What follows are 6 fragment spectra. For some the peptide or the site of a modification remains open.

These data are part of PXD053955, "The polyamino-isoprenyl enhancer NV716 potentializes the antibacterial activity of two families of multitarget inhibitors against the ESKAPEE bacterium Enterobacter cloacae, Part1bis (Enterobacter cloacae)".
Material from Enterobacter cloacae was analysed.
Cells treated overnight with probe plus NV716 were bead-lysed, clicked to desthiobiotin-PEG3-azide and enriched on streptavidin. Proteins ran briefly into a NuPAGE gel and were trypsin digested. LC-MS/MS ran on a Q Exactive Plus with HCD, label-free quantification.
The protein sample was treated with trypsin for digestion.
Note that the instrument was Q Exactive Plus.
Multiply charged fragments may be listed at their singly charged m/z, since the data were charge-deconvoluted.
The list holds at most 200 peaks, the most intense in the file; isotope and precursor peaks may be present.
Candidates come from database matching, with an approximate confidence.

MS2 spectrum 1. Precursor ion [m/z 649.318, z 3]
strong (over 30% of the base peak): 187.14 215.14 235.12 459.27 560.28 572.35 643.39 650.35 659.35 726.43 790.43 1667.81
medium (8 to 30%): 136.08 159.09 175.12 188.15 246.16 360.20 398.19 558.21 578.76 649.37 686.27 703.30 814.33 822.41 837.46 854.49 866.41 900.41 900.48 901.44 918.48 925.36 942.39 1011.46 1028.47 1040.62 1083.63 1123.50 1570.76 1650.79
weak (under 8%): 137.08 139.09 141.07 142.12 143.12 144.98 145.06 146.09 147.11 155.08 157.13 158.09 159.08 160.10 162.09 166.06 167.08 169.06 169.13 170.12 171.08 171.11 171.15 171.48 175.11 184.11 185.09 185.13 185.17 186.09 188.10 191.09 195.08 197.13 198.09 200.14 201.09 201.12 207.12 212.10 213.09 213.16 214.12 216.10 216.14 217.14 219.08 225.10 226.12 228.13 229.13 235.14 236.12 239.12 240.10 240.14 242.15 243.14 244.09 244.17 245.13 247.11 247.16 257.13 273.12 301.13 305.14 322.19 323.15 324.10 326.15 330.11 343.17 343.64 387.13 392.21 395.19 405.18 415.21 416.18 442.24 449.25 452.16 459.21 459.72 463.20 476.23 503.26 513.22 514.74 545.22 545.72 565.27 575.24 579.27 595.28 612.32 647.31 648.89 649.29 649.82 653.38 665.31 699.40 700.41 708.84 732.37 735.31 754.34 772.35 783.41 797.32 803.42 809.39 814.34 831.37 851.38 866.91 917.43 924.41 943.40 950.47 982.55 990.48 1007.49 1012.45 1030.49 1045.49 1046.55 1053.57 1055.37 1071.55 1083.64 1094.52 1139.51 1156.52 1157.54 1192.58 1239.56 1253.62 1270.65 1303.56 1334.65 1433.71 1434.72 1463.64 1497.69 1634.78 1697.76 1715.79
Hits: {"TLPHYC[Carbamidomethyl]QQQM[Oxidation]AIVNAR": 0.99}
Modifications: carbamidomethylation on C6 and oxidation on M10
Calculated monoisotopic mass: 1944.9298 Da
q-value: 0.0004
From protein: YjjI family glycine radical enzyme (HWQ14_01500, A0A7H8U9C1)
Annotated peaks: {"136.08": "immonium Y", "137.08": "immonium Y iso1", "157.13": "internal AI-CO", "158.09": "y1-NH3", "175.12": "y1", "185.13": "internal AI", "185.17": "internal IV-CO", "186.09": "internal NA", "187.14": "a2", "188.15": "a2 iso1", "191.09": "internal M[Oxidation]A-CO", "197.13": "b2-H2O", "207.12": "internal PH-CO", "213.16": "internal IV", "214.12": "internal VN", "215.14": "b2", "216.14": "b2 iso1", "219.08": "internal M[Oxidation]A", "229.13": "y2-NH3", "235.12": "internal PH", "236.12": "internal PH iso1", "246.16": "y2", "247.16": "y2 iso1", "257.13": "internal QQ", "301.13": "internal HY", "324.10": "internal YC[Carbamidomethyl]", "343.17": "y3-NH3", "360.20": "y3", "398.19": "internal PHY", "442.24": "y4-NH3", "449.25": "b4", "452.16": "internal YC[Carbamidomethyl]Q", "459.27": "y4", "558.21": "internal PHYC[Carbamidomethyl]", "572.35": "y5", "578.76": "b9++", "612.32": "b5", "643.39": "y6", "686.27": "internal PHYC[Carbamidomethyl]Q", "726.43": "y7-CH4SO", "754.34": "b6-H2O", "772.35": "b6", "790.43": "y7", "814.34": "internal PHYC[Carbamidomethyl]QQ", "854.49": "y8-CH4SO", "866.41": "y14++", "866.91": "y14++ iso1", "900.41": "b7", "918.48": "y8", "982.55": "y9-CH4SO", "1028.47": "b8", "1046.55": "y9", "1139.51": "b9-NH3", "1156.52": "b9", "1239.56": "b10-CH4SO", "1303.56": "b10", "1334.65": "y11", "1433.71": "y12-CH4SO", "1434.72": "y12-CH4SO iso1", "1497.69": "y12", "1570.76": "y13-CH4SO", "1667.81": "y14-CH4SO"}

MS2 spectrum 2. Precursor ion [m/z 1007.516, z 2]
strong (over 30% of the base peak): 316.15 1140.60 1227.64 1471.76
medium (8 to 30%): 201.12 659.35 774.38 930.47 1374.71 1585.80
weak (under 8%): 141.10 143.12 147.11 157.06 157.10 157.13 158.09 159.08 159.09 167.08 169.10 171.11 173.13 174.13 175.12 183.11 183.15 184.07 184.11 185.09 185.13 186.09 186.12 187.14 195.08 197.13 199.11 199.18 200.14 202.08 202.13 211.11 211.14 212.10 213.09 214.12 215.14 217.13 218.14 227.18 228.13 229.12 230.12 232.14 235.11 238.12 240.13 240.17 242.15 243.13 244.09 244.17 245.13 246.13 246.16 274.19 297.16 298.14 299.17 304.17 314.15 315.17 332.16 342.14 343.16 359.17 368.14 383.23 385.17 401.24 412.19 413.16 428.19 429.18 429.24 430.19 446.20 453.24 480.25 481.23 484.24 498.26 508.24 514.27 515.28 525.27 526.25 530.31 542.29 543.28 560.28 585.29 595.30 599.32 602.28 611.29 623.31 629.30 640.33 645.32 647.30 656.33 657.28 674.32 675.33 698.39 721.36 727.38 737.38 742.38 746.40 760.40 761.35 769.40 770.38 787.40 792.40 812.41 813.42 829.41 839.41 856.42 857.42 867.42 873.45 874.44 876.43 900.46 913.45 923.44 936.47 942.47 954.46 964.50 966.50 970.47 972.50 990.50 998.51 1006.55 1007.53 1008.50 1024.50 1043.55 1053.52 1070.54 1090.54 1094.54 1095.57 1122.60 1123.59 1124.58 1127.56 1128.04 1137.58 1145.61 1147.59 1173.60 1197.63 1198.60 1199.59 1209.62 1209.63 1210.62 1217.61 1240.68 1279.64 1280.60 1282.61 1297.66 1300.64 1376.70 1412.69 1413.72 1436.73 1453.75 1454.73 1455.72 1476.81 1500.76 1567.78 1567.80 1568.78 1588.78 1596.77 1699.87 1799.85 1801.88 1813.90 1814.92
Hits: {"SLDINPFSPIGVDEQQVR": 0.99}
Modifications: none
Calculated monoisotopic mass: 2013.0167 Da
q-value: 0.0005
From protein: Glutamate--cysteine ligase (gshA, A0A7H8UE14)
Annotated peaks: {"143.12": "internal IG-CO", "157.10": "internal GV", "158.09": "y1-NH3", "167.08": "internal SP-H2O", "171.11": "internal IG", "173.13": "a2", "174.13": "a2 iso1", "175.12": "y1", "183.11": "b2-H2O", "183.15": "internal PI-CO", "184.11": "internal NP-CO", "185.09": "internal SP", "200.14": "internal IN-CO", "201.12": "b2", "202.13": "b2 iso1", "211.14": "internal PI", "212.10": "internal NP", "217.13": "internal PF-CO", "218.14": "internal PF-CO iso1", "228.13": "internal IN", "229.12": "internal LD", "235.11": "internal FS", "245.13": "internal PF", "246.13": "internal PF iso1", "274.19": "y2", "298.14": "b3-H2O", "314.15": "internal PFS-H2O", "316.15": "b3", "332.16": "internal PFS", "343.16": "internal DIN", "359.17": "internal NPF", "401.24": "a4", "429.24": "b4", "446.20": "internal NPFS", "515.28": "a5", "525.27": "b5-H2O", "526.25": "b5-NH3", "530.31": "y4", "543.28": "b5", "599.32": "internal PFSPIG", "623.31": "b6-NH3", "640.33": "b6", "659.35": "y5", "727.38": "y13-H2O++", "770.38": "b7-NH3", "774.38": "y6", "787.40": "b7", "856.42": "b8-H2O", "873.45": "y7", "874.44": "b8", "930.47": "y8", "954.46": "b9-NH3", "998.51": "prec-H2O++", "1043.55": "y9", "1122.60": "y10-H2O", "1123.59": "b11-H2O", "1140.60": "y10", "1209.62": "y11-H2O", "1210.62": "y11-H2O iso1", "1227.64": "y11", "1374.71": "y12", "1453.75": "y13-H2O", "1454.73": "y13-NH3", "1471.76": "y13", "1567.78": "y14-H2O", "1568.78": "y14-NH3", "1585.80": "y14", "1813.90": "y16", "1814.92": "y16 iso1"}

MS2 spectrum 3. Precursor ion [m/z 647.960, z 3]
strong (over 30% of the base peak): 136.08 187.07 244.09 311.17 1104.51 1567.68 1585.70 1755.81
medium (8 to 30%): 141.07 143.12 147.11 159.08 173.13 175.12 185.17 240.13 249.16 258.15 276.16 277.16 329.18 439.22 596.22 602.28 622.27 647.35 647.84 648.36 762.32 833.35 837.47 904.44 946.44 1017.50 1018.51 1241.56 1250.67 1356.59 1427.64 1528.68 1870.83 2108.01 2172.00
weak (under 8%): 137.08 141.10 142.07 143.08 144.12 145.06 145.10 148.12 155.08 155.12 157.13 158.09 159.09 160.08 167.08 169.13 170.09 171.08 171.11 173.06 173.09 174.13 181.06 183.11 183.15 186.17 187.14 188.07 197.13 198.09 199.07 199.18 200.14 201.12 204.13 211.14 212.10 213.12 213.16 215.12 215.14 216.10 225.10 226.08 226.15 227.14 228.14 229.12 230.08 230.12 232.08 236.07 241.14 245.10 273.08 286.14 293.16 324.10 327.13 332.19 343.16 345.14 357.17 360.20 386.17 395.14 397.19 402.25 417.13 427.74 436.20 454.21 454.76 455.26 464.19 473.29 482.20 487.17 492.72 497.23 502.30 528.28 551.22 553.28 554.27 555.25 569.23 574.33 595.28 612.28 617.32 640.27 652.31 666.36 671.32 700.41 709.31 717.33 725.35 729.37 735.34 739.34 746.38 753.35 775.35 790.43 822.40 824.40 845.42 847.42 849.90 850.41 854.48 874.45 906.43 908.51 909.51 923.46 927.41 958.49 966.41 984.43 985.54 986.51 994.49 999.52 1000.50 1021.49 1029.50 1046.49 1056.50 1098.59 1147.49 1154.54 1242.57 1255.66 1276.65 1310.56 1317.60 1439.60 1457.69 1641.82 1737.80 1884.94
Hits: {"ADGLGTADHSAIAC[Carbamidomethyl]YYEK": 0.50, "ADGLGTADHSALAC[Carbamidomethyl]YYEK": 0.50}
These differ only by I and L, which have the same mass.
Annotated peaks, taking the likeliest candidate: {"136.08": "immonium Y", "137.08": "immonium Y iso1", "143.12": "internal GL-CO", "144.12": "internal GL-CO iso1", "145.06": "internal DG-CO", "145.10": "internal TA-CO", "147.11": "y1", "148.12": "y1 iso1", "155.08": "internal TA-H2O", "159.08": "a2", "160.08": "a2 iso1", "171.11": "internal GL", "173.06": "internal DG", "173.09": "internal TA", "187.07": "b2", "188.07": "b2 iso1", "212.10": "internal GTA-H2O", "216.10": "a3", "225.10": "internal HS", "226.08": "b3-H2O", "228.14": "internal GLG", "230.12": "internal GTA", "232.08": "internal AC[Carbamidomethyl]", "244.09": "b3", "245.10": "b3 iso1", "258.15": "y2-H2O", "276.16": "y2", "286.14": "internal DGL", "324.10": "internal C[Carbamidomethyl]Y", "327.13": "internal YY", "329.18": "a4", "343.16": "internal DGLG", "345.14": "internal GTAD", "357.17": "b4", "395.14": "internal AC[Carbamidomethyl]Y", "439.22": "y3", "487.17": "internal C[Carbamidomethyl]YY", "602.28": "y4", "612.28": "y10-H2O++", "762.32": "y5", "833.35": "y6", "849.90": "y15++", "850.41": "y15++ iso1", "927.41": "y17-NH3++", "946.44": "y7", "1104.51": "y9", "1241.56": "y10", "1242.57": "y10 iso1", "1356.59": "y11", "1427.64": "y12", "1528.68": "y13", "1567.68": "y14-H2O", "1585.70": "y14", "1737.80": "y16-H2O", "1755.81": "y16", "1870.83": "y17"}

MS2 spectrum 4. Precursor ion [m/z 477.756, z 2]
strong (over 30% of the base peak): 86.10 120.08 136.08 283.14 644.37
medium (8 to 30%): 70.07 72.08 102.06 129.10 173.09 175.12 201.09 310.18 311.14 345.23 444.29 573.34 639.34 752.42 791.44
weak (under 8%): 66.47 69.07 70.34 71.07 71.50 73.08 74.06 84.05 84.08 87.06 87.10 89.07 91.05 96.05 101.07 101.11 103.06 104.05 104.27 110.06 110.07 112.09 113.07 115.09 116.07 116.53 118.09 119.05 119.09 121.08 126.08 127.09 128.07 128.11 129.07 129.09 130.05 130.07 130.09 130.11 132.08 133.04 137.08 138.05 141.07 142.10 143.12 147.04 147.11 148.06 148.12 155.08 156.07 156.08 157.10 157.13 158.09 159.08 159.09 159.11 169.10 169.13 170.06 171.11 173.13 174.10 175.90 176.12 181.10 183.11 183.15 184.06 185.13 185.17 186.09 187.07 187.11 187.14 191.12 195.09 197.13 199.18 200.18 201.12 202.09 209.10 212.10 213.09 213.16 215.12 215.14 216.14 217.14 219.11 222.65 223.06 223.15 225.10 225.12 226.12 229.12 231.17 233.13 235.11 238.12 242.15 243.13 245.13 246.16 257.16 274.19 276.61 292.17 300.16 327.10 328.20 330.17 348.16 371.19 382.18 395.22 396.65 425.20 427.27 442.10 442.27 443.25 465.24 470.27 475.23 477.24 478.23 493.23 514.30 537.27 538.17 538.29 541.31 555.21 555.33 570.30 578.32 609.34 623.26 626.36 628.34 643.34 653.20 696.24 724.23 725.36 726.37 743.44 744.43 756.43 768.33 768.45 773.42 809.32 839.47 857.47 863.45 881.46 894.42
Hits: {"YFAEVAVR": 0.99}
Modifications: none
Calculated monoisotopic mass: 953.4971 Da
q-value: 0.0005
Annotated peaks: {"72.08": "immonium V", "73.08": "immonium V iso1", "84.05": "immonium E-H2O", "102.06": "immonium E", "103.06": "immonium E iso1", "112.09": "immonium R-NH3", "120.08": "immonium F", "121.08": "immonium F iso1", "136.08": "immonium Y", "137.08": "immonium Y iso1", "143.12": "internal VA-CO", "158.09": "y1-NH3", "171.11": "internal VA", "173.09": "internal AE-CO", "174.10": "internal AE-CO iso1", "175.12": "y1", "176.12": "y1 iso1", "191.12": "internal FA-CO", "201.09": "internal AE", "201.12": "internal EV-CO", "202.09": "internal AE iso1", "219.11": "internal FA", "222.65": "y4++", "229.12": "internal EV", "257.16": "y2-NH3", "274.19": "y2", "283.14": "a2", "300.16": "internal AEV", "311.14": "b2", "328.20": "y3-NH3", "345.23": "y3", "348.16": "internal FAE", "371.19": "internal AEVA", "382.18": "b3", "427.27": "y4-NH3", "444.29": "y4", "555.33": "y5-H2O", "573.34": "y5", "626.36": "y6-H2O", "644.37": "y6", "791.44": "y7"}

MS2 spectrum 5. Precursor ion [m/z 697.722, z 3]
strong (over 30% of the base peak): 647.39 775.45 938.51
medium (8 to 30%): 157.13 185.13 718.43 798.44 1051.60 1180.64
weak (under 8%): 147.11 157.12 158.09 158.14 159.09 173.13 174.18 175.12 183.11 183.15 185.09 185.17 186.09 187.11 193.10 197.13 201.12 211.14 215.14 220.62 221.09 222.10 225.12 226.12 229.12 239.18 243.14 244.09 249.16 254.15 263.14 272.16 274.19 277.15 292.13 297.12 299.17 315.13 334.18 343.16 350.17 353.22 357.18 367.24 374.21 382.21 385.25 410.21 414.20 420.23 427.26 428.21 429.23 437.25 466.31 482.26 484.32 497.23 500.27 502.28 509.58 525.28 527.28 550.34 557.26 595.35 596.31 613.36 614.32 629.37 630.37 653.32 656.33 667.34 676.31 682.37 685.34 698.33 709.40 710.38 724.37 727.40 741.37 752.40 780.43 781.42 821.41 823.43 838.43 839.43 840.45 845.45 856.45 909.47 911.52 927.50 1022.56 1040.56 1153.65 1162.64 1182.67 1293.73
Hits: {"AISIVENALEIYGAPIYVR": 0.99}
Modifications: none
Calculated monoisotopic mass: 2090.1412 Da
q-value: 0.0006
Annotated peaks: {"157.13": "a2", "158.09": "y1-NH3", "158.14": "a2 iso1", "173.13": "internal IS-CO", "175.12": "y1", "183.11": "internal IS-H2O", "183.15": "internal PI-CO", "185.13": "b2", "186.09": "internal NA", "193.10": "internal YG-CO", "201.12": "internal IS", "211.14": "internal PI", "215.14": "internal LE-CO", "221.09": "internal YG", "222.10": "internal YG iso1", "225.12": "internal LE-H2O", "226.12": "internal GAP", "229.12": "internal VE", "243.14": "internal LE", "244.09": "internal EN", "249.16": "internal IY-CO", "254.15": "b3-H2O", "263.14": "internal YV", "272.16": "b3", "274.19": "y2", "277.15": "internal IY", "292.13": "internal YGA", "297.12": "internal ENA-H2O", "299.17": "internal NAL", "315.13": "internal ENA", "334.18": "internal IYG", "343.16": "internal VEN", "367.24": "b4-H2O", "374.21": "internal PIY", "385.25": "b4", "414.20": "internal VENA", "420.23": "y3-NH3", "428.21": "internal ENAL", "437.25": "y3", "466.31": "b5-H2O", "484.32": "b5", "550.34": "y4", "595.35": "b6-H2O", "613.36": "b6", "630.37": "y5-NH3", "647.39": "y5", "709.40": "b7-H2O", "710.38": "b7-NH3", "718.43": "y6", "727.40": "b7", "775.45": "y7", "780.43": "b8-H2O", "781.42": "b8-NH3", "798.44": "b8", "845.45": "y15-NH3++", "911.52": "b9", "938.51": "y8", "1022.56": "b10-H2O", "1040.56": "b10", "1051.60": "y9", "1153.65": "b11", "1162.64": "y10-H2O", "1180.64": "y10", "1293.73": "y11"}

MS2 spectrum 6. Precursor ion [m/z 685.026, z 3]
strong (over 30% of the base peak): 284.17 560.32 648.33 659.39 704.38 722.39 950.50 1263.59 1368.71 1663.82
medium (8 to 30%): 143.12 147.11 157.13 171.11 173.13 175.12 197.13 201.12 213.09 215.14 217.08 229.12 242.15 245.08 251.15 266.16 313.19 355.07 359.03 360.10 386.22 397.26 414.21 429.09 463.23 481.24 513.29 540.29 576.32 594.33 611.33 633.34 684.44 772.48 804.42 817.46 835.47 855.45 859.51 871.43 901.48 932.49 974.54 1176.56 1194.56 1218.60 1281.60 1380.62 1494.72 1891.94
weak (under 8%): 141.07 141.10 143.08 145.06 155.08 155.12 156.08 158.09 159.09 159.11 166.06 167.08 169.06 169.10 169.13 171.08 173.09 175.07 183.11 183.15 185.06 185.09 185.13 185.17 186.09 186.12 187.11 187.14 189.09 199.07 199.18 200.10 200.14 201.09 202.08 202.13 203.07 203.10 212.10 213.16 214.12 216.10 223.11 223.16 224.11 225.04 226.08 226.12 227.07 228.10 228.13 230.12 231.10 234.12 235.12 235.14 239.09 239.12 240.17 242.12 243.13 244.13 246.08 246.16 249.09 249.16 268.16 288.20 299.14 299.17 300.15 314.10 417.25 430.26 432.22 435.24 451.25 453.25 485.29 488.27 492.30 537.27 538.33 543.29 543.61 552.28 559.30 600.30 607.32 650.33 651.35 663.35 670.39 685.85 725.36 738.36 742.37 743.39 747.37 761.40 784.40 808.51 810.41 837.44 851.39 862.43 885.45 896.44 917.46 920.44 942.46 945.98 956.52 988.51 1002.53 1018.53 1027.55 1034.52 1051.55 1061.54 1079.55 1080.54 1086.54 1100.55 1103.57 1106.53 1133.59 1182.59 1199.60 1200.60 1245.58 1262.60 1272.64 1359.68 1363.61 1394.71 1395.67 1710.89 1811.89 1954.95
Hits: {"ETIHLGALDEDSIVYIHK": 0.99}
Modifications: none
Calculated monoisotopic mass: 2052.0528 Da
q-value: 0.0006
Annotated peaks: {"143.12": "internal LG-CO", "147.11": "y1", "157.13": "internal AL-CO", "171.11": "internal LG", "173.13": "internal SI-CO", "175.07": "internal DS-CO", "183.11": "internal SI-H2O", "185.06": "internal DS-H2O", "185.13": "internal AL", "185.17": "internal IV-CO", "187.14": "internal TI-CO", "197.13": "internal TI-H2O", "201.12": "internal SI", "202.13": "internal SI iso1", "203.07": "internal DS", "203.10": "a2", "213.09": "b2-H2O", "213.16": "internal IV", "215.14": "internal TI", "217.08": "internal DE-CO", "223.16": "internal IH-CO", "227.07": "internal DE-H2O", "229.12": "internal LD", "230.12": "internal LD iso1", "231.10": "b2", "242.15": "internal LGA", "245.08": "internal DE", "246.08": "internal DE iso1", "251.15": "internal IH", "266.16": "y2-H2O", "284.17": "y2", "300.15": "internal ALD", "360.10": "internal DED", "397.26": "y3", "414.21": "internal YIH", "430.26": "y7++", "453.25": "a4", "463.23": "b4-H2O", "481.24": "b4", "513.29": "internal VYIH", "543.29": "y4-NH3", "560.32": "y4", "576.32": "b5-H2O", "594.33": "b5", "633.34": "b6-H2O", "651.35": "b6", "659.39": "y5", "704.38": "b7-H2O", "722.39": "b7", "772.48": "y6", "817.46": "b8-H2O", "835.47": "b8", "855.45": "y15++", "859.51": "y7", "885.45": "b16++", "932.49": "b9-H2O", "950.50": "b9", "956.52": "y8-H2O", "974.54": "y8", "1079.55": "b10", "1086.54": "y9-NH3", "1176.56": "b11-H2O", "1194.56": "b11", "1200.60": "y10-H2O", "1218.60": "y10", "1263.59": "b12-H2O", "1281.60": "b12"}